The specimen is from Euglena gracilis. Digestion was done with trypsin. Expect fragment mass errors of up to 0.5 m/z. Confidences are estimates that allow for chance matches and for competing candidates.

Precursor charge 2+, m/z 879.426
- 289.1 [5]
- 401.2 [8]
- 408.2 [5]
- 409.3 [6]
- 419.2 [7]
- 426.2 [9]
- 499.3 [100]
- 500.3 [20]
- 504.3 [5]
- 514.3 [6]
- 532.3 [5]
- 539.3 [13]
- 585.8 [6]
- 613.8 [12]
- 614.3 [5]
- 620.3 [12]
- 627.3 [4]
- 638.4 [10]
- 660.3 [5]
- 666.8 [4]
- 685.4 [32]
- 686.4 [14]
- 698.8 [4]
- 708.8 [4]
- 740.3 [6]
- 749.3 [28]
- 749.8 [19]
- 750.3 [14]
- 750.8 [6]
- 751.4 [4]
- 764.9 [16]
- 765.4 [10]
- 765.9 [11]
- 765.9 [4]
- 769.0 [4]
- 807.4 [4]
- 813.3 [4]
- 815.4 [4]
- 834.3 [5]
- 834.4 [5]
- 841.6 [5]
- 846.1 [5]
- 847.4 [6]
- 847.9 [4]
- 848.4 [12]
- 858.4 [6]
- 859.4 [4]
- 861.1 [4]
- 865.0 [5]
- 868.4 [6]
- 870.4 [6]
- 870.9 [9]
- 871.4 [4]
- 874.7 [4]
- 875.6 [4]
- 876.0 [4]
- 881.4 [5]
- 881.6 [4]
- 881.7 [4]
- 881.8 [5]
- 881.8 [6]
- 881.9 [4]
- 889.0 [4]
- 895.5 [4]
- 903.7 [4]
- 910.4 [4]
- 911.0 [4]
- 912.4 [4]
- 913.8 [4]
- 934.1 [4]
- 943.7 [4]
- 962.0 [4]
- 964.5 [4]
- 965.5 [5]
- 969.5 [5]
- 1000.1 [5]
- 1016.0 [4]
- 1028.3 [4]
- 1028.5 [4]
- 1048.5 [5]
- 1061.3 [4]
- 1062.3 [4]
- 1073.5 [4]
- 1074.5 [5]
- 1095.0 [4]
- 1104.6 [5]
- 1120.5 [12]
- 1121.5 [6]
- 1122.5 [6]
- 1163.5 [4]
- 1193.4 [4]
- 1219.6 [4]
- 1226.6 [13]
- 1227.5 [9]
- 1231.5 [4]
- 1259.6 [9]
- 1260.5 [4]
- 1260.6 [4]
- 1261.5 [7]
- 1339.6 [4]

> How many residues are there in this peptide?
Residues: 14.

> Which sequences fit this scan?
1) FITGIC[+57.0215]M[+15.9949]AYWPINR, almost certain, 99%

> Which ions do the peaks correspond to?
mz,ion
289.1,y(2) +NR
499.3,y(4) +PI
685.4,y(5) +W
848.4,y(6) +Y
1226.6,y(9) +C[+57.0215]M[+15.9949]A
613.8,y(9)(2+)
1339.6,y(10) +I
749.3,y(12)(2+) +TG
419.2,b(4)
532.3,b(5) +I
910.4,b(8) +C[+57.0215]M[+15.9949]A
1073.5,b(9) +Y
1259.6,b(10) +W
401.2,b(4)-H2O
514.3,b(5)-H2O
504.3,a(5)
500.3,y(4)+i
686.4,y(5)+i
1227.5,y(9)+i
1260.5,b(10)+i